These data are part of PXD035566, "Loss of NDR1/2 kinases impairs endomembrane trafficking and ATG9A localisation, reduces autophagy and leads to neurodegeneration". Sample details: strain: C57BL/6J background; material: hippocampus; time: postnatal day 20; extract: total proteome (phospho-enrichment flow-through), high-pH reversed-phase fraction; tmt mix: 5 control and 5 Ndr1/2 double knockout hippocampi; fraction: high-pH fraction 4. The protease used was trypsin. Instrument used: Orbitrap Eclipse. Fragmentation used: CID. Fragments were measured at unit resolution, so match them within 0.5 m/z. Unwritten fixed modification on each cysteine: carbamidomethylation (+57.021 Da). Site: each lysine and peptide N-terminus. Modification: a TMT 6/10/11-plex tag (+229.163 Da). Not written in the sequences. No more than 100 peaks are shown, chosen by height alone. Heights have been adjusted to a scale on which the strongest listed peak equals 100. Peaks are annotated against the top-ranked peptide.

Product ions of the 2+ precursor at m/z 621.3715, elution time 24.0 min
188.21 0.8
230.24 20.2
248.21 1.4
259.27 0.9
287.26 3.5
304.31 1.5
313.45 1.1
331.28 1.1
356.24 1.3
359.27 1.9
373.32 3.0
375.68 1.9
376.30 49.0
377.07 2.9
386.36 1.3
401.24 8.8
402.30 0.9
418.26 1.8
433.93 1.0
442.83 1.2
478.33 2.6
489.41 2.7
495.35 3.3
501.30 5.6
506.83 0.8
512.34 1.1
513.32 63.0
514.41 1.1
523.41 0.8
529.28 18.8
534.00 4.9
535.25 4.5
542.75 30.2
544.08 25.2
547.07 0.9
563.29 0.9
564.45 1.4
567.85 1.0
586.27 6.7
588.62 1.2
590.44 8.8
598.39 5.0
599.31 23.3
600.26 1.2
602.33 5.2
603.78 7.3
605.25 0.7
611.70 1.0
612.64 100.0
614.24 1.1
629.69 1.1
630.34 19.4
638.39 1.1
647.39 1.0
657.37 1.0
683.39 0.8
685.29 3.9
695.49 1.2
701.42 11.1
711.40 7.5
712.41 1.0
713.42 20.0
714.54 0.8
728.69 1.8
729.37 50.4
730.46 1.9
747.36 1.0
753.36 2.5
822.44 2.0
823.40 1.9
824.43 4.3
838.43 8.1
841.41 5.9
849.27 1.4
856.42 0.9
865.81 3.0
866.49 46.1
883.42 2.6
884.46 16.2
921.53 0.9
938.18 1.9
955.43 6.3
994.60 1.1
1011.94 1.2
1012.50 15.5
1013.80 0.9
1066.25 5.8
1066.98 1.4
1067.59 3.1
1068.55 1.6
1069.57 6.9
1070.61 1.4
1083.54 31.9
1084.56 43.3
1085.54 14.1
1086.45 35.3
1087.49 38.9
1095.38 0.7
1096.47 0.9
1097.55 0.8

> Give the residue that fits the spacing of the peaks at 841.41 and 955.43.
Here the gap is 114.02, a match for asparagine (N) with its residue mass of 114.04.

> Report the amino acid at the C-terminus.
The residue is lysine (K).

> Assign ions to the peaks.
287.26 is b1, 373.32 is a2, 376.30 is y1, 401.24 is b2, 402.30 is b2 isotope, 478.33 is y6++, 495.35 is y2-H2O, 501.30 is a3, 513.32 is y2, 514.41 is y2 isotope, 529.28 is b3, 602.33 is a4, 612.64 is precursor-H2O++, 630.34 is b4, 701.42 is a5, 711.40 is b5-H2O, 713.42 is y4, 714.54 is y4 isotope, 729.37 is b5, 730.46 is b5 isotope, 824.43 is y5-NH3, 838.43 is a6, 841.41 is y5, 866.49 is b6, 955.43 is y6

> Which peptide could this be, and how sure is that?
{"GNQTVHK": 0.99}

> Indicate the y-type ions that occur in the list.
y1, y2, y4, y5 and y6.

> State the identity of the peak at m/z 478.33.
It is y6++ at m/z 478.33: the last 6 residues (NQTVHK), charge 2+.